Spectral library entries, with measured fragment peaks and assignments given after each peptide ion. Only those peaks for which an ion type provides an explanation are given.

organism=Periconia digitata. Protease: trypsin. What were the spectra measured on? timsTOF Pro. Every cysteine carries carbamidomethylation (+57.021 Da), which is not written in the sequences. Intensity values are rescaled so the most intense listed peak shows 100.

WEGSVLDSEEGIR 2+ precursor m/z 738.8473
| 1476.684 | 100 | parent
| 1290.612 | 3 | y12
| 1161.573 | 19 | y11
| 1104.538 | 5 | y10
| 1017.518 | 6 | y9
| 918.453 | 16 | y8
| 805.360 | 11 | y7
| 787.365 | 3 | b7
| 729.850 | 2 | parent-18^2+
| 690.336 | 5 | y6
| 654.320 | 2 | b6-18
| 559.248 | 2 | b5
| 541.240 | 3 | b5-18
| 531.250 | 2 | a5
| 460.177 | 1 | b4
| 345.221 | 1 | y3
| 316.125 | 2 | b2
ID confidence: 99%

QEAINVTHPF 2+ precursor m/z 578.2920
| 898.479 | 59 | y8
| 875.420 | 30 | b8-18
| 827.433 | 41 | y7
| 738.382 | 17 | b7-18
| 714.346 | 100 | y6
| 697.325 | 32 | y6-17
| 696.356 | 10 | y6-18
| 638.302 | 12 | b6-17
| 569.283 | 31 | parent-18^2+
| 538.255 | 10 | b5-18
| 501.249 | 15 | y4
| 263.140 | 25 | y2
ID confidence: 99%